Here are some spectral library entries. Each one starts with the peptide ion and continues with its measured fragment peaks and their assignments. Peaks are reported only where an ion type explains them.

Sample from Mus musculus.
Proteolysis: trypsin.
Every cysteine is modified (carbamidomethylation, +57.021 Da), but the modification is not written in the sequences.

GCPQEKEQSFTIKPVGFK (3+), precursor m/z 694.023
101.07 / 31 imm Q
120.08 / 21 imm F
129.10 / 56 y1-H2O
130.09 / 15 y1-NH3
147.11 / 24 y1
190.06 / 24 a2
218.06 / 45 b2
226.12 / 34 internal-PQ
254.15 / 8 internal-PVG
294.18 / 6 y2
351.20 / 17 y3
355.16 / 18 internal-PQE
483.25 / 11 internal-PQEK
547.32 / 74 y5
612.30 / 7 internal-PQEKE
621.67 / 85 y16^3+
675.01 / 9 y17^3+
675.42 / 26 y6
740.35 / 9 internal-PQEKEQ
754.92 / 17 y13^2+
788.50 / 15 y7
810.94 / 9 y14-NH3^2+
819.44 / 15 y14^2+
874.96 / 14 y15-NH3^2+
883.48 / 6 y15^2+
889.55 / 27 y8
922.99 / 14 y16-H2O^2+
923.50 / 20 y16-NH3^2+
932.00 / 100 y16^2+
1036.62 / 10 y9
1123.64 / 11 y10
1380.74 / 10 y12
Conf.: near certain